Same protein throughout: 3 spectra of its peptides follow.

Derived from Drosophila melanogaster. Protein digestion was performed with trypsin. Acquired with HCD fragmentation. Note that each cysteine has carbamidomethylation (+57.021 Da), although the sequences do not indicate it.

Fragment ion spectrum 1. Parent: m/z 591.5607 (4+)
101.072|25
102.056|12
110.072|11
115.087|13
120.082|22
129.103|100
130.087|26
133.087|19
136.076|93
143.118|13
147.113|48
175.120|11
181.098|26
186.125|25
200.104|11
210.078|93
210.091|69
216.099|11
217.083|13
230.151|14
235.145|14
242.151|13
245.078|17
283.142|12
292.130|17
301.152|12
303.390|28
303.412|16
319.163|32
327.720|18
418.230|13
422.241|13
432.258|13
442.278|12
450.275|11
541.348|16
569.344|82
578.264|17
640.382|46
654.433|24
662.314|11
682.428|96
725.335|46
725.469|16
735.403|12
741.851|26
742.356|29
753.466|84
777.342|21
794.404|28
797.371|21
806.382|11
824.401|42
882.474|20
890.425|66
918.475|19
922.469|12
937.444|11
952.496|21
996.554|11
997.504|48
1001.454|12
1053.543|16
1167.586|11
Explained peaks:
129.103 → y1-18
682.428 → b6
753.466 → b7
569.344 → b5
147.113 → y1
725.335 → y6
824.401 → y7
319.163 → y3
742.356 → y13^2+i
130.087 → y1-17
741.851 → y13^2
101.072 → Q immonium
654.433 → a6
120.082 → F immonium
797.371 → y14-17^2
952.496 → y8
578.264 → y5
1053.543 → y9
541.348 → a5
725.469 → a7
418.230 → y4
432.258 → b8-18^2
301.152 → y3-18
102.056 → E immonium
996.554 → b9
1167.586 → y10
Proposed peptide: LIRGELAQDEANTKVFCVGDK
Certainty: 99%
Lower-ranked matches: none

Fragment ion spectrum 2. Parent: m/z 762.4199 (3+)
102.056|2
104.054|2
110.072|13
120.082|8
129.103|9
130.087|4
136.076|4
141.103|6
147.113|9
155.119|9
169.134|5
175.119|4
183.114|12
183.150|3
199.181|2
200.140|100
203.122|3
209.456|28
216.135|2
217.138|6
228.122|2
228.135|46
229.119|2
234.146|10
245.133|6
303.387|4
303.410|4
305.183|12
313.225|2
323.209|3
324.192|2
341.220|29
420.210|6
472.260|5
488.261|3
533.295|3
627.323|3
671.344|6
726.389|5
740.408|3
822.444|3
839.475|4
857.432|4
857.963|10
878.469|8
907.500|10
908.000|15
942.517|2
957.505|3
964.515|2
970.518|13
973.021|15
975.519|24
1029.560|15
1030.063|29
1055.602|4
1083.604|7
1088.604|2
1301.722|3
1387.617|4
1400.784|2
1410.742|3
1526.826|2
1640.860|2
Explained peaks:
200.140 → a2
228.135 → b2
1030.063 → y19^2+i
341.220 → b3
975.519 → y9
908.000 → y17^2+i
973.021 → y18^2
1029.560 → y19^2
305.183 → y3
234.146 → y2
857.963 → y16^2
907.500 → y17^2
129.103 → y1-18
147.113 → y1
120.082 → F immonium
878.469 → y8
217.138 → int(LM-28)
420.210 → y4
245.133 → int(LM)
671.344 → int(PPTFLD)
472.260 → b4
130.087 → y1-17
533.295 → y5
822.444 → y15^2
957.505 → y9-18
1301.722 → y12
488.261 → y9^2
323.209 → b3-18
1088.604 → y10
313.225 → a3
324.192 → b3-17
216.135 → y2-18
102.056 → E immonium
1400.784 → y13
104.054 → M immonium
229.119 → int(EV)
Proposed peptide: NILMVANEVGRLPPTFLDASK
Certainty: 99%
Lower-ranked matches: none

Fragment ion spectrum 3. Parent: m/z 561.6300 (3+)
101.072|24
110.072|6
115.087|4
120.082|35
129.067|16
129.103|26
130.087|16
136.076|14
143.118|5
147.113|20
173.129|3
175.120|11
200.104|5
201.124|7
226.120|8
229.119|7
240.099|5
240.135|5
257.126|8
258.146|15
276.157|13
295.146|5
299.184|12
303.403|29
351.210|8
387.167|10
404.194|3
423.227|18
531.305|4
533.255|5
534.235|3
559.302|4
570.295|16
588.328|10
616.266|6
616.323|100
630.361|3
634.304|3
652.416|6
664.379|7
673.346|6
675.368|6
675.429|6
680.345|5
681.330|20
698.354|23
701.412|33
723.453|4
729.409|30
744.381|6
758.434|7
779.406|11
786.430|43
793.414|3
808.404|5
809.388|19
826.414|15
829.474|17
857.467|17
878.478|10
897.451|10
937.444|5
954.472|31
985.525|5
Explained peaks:
616.323 → b6
786.430 → b8
120.082 → F immonium
701.412 → a7
954.472 → y8
729.409 → b7
129.103 → y1-18
101.072 → Q immonium
698.354 → y5
147.113 → y1
681.330 → y5-17
809.388 → y6-17
423.227 → y3
857.467 → b9
829.474 → a9
570.295 → y4
130.087 → y1-17
129.067 → int(GA)
826.414 → y6
258.146 → y2-18
136.076 → Y immonium
276.157 → y2
299.184 → b3
588.328 → a6
897.451 → y7
257.126 → int(QQ)
758.434 → a8
937.444 → y8-17
680.345 → y5-18
200.104 → int(AQ)
985.525 → b10
295.146 → int(FF)
808.404 → y6-18
559.302 → b5
531.305 → a5
115.087 → a2
404.194 → int(QQF)
Proposed peptide: AARPYGIGAQQFFEK
Certainty: 99%
Lower-ranked matches: none

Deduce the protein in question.
ATP synthase subunit gamma, mitochondrial (ATPsyngamma, O01666).

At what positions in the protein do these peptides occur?
AARPYGIGAQQFFEK (66-80), LIRGELAQDEANTKVFCVGDK (115-135), NILMVANEVGRLPPTFLDASK (147-167).

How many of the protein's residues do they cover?
57 of 297 residues covered (19%).